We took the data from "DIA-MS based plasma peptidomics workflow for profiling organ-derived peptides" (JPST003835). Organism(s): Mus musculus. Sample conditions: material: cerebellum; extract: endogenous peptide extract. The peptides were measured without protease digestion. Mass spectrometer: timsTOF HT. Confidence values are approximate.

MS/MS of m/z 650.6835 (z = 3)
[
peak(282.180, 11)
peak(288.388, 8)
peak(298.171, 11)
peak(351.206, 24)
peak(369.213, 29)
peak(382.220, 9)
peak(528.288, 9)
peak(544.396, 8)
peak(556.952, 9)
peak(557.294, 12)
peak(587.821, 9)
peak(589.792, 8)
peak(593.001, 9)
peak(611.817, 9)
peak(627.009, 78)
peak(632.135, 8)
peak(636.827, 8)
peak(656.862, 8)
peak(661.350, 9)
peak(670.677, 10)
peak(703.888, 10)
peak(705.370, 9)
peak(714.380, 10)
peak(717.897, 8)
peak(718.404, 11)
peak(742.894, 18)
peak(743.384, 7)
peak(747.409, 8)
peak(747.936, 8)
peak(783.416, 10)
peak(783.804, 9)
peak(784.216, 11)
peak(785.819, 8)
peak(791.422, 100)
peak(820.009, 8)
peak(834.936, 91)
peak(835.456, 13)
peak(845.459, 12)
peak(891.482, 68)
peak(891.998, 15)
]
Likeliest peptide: APISPGPLTPMREKDVLE 0.90
Molecular formula: C86H144N22O27S | Calculated mass: 1949.0292 Da | Mass error: -0.3 ppm | Matched intensity: 64% | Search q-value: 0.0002 | Source protein: Microtubule-associated protein 2 (Map2, P20357) | Protein positions: 280-297 | Measured neutral mass: 1949.029 Da
Matched peaks: 282.180 [b3] | 351.206 [b4-H2O] | 369.213 [b4] | 627.009 [y17^3] | 656.862 [y11-H2O^2] | 705.370 [y12-H2O^2] | 714.380 [y12^2] | 742.894 [y13^2] | 791.422 [y14^2] | 834.936 [y15^2] | 845.459 [b16^2] | 891.482 [y16^2]